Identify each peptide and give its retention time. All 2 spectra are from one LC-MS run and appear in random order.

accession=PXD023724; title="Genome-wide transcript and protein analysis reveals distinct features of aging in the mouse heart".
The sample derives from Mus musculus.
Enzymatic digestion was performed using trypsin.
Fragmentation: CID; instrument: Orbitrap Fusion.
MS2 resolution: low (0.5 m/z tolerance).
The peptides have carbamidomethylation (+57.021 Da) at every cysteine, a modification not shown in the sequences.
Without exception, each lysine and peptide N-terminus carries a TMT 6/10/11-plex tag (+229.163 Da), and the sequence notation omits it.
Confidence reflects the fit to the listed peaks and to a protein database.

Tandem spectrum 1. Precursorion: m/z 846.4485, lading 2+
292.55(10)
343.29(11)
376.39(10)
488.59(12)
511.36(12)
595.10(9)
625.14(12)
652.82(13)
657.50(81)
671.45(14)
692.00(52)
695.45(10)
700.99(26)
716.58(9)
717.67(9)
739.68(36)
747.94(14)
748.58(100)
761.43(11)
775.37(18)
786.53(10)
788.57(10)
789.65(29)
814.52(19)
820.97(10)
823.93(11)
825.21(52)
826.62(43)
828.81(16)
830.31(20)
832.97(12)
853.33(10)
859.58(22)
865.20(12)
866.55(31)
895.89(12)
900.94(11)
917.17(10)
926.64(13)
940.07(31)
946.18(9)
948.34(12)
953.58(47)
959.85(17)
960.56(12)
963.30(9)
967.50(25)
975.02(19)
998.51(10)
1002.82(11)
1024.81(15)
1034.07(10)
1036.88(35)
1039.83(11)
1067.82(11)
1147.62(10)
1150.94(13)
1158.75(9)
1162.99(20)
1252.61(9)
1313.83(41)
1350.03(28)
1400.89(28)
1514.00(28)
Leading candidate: LPAEVSPINYSLC
Probability: 99%
Explained peaks: 343.29 (b1), 511.36 (b3), 739.68 (b5), 826.62 (b6), 866.55 (y7), 953.58 (y8), 1036.88 (b8), 1150.94 (b9), 1252.61 (y11), 1313.83 (b10), 1400.89 (b11), 1514.00 (b12)
Eluted at 132.1 min

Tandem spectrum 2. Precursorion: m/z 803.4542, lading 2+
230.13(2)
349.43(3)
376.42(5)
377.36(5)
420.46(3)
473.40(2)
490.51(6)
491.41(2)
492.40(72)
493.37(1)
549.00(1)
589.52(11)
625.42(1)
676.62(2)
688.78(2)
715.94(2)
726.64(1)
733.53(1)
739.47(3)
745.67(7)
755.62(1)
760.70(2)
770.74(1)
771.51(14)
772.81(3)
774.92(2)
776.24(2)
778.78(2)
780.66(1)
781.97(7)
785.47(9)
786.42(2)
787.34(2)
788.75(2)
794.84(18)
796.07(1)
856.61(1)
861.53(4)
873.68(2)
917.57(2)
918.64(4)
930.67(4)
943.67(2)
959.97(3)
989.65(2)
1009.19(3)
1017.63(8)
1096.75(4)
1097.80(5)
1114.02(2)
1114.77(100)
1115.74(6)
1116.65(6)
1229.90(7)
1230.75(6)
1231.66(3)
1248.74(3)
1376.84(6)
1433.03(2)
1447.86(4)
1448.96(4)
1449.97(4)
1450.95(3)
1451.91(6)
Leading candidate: FDPSGQGVVNK
Probability: 99%
Explained peaks: 349.43 (a1), 376.42 (y1), 377.36 (b1), 490.51 (y2), 491.41 (y2 iso1), 492.40 (b2), 493.37 (b2 iso1), 589.52 (y3 or b3), 733.53 (b5), 745.67 (y5), 794.84 (parent-H2O++), 861.53 (b6), 873.68 (y6), 918.64 (b7), 930.67 (y7), 989.65 (a8), 1096.75 (y9-H2O), 1097.80 (y9-NH3), 1114.77 (y9), 1115.74 (y9 iso1), 1229.90 (y10), 1230.75 (b10), 1231.66 (b10 iso1)
Eluted at 59.6 min